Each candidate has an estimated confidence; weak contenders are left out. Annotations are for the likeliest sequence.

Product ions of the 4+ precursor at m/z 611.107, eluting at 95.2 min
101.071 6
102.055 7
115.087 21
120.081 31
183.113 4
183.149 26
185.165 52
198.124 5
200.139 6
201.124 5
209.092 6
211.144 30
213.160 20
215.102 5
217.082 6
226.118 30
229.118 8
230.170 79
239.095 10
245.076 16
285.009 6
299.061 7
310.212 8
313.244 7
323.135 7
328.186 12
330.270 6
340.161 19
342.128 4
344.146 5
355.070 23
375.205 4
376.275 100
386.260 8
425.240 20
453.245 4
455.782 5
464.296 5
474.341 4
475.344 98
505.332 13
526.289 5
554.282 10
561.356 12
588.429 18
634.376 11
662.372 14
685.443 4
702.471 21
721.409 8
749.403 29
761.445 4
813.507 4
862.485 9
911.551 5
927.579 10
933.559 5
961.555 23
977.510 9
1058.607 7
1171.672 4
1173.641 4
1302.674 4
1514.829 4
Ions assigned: imm(Q) at 101.071, imm(E) at 102.055, imm(F) at 120.081, internal PL-CO at 183.149, a2 at 185.165, internal PQ-CO at 198.124, internal LD-CO at 201.124, internal PL at 211.144, b2 at 213.160, internal VD at 215.102, internal DE-CO at 217.082, internal PQ at 226.118, internal LD at 229.118, whole tag at 230.170, internal DE at 245.076, internal PLV at 310.212, b3 at 328.186, internal PQN at 340.161, internal DEP at 342.128, internal VDE at 344.146, y1 at 376.275, internal PLVD at 425.240, internal PQNL at 453.245, y6-NH3²⁺ at 455.782, y6²⁺ at 464.296, y2 at 475.344, internal FK[TMT6plex] at 505.332, internal PLVDE at 554.282, y3 at 588.429, internal EFK[TMT6plex] at 634.376, y4-NH3 at 685.443, y4 at 702.471, b11-NH3²⁺ at 749.403, y5-NH3 at 813.507, y6 at 927.579, a6 at 933.559, b6 at 961.555, b7 at 1058.607, b11 at 1514.829
Assignment: VLDEFK[TMT6plex]PLVDEPQNLVK[TMT6plex]
Posterior probability: 0.99
Modified residues: a TMT 6/10/11-plex tag on K6 and a TMT 6/10/11-plex tag on K17 | Chemical formula: C107[13C]8H187N23[15N]2O32 | Explained intensity: 79% | Bonds covered: 9 of 16 | Measured neutral mass: 2440.399 Da | Order not shown by the fragments: V1-L2, E4-K6, L8-E11, P12-Q13

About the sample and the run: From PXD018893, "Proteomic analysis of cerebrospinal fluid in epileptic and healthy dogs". Species sampled: Canis lupus familiaris. Protease: trypsin. Measured on Q Exactive Plus.